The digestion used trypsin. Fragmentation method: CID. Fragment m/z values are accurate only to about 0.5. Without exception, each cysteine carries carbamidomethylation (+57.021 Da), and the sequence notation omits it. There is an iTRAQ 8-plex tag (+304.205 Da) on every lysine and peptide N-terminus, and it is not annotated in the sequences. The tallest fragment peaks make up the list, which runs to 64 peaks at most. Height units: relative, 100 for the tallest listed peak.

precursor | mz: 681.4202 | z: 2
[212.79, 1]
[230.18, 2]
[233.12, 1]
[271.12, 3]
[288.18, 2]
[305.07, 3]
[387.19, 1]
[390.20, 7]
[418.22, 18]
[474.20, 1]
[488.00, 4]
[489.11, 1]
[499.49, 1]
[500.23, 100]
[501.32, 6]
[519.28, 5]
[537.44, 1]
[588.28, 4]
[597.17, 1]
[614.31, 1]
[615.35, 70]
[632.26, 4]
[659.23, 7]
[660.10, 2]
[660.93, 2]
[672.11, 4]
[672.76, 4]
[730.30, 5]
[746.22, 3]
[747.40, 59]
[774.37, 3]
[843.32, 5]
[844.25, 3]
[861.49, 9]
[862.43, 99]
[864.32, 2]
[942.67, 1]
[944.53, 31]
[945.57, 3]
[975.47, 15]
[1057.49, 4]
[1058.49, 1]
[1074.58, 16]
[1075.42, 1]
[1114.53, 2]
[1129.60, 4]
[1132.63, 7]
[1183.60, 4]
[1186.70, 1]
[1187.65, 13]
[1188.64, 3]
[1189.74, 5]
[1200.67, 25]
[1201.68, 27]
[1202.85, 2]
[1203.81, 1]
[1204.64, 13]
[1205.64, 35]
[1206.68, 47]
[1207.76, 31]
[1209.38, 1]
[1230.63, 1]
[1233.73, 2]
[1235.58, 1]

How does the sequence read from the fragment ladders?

In neutral form, the 2+ precursor at m/z 681.4202 has a mass of 1360.826 Da.

y ladder, read from the C-terminal end, beginning with water plus a proton (19.018):
y2 288.18: +269.16 = a gap, perhaps L/I + R
y3 387.19: +99.01 = V
y4 500.23: +113.04 = L/I
y5 615.35: +115.12 = D
y6 730.30: +114.95 = D
y7 843.32: +113.02 = L/I
y8 944.53: +101.21 = T
Step from the final y ion to the whole peptide (MH+): 417.30 = L/I with the terminal +304.21

In the b series, reading runs from the N-terminus and begins at a proton (1.007):
b1 418.22: +417.21 = L/I with the terminal +304.21
b2 519.28: +101.06 = T
b3 632.26: +112.98 = L/I
b4 747.40: +115.14 = D
b5 862.43: +115.03 = D
b6 975.47: +113.04 = L/I
b7 1074.58: +99.11 = V
b8 1187.65: +113.07 = L/I
From the final b ion to the whole peptide (MH+ minus water): 156.17 = R

Peptide match LTIDDIVLR; calc. mass 1360.823 Da. The steps do not tell L from I, so the letters chosen there are not shown by the ladders.

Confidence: 0.99
Assignments:
- 288.18: y2 +LR
- 387.19: y3 +V
- 500.23: y4 +I
- 615.35: y5 +D
- 730.30: y6 +D
- 843.32: y7 +I
- 944.53: y8 +T
- 418.22: b1 +L
- 519.28: b2 +T
- 632.26: b3 +I
- 747.40: b4 +D
- 862.43: b5 +D
- 975.47: b6 +I
- 1074.58: b7 +V
- 1187.65: b8 +L
- 271.12: y2-NH3
- 390.20: a1
- 844.25: y7 iso1
- 945.57: y8 iso1
- 1075.42: b7 iso1
- 1188.64: b8 iso1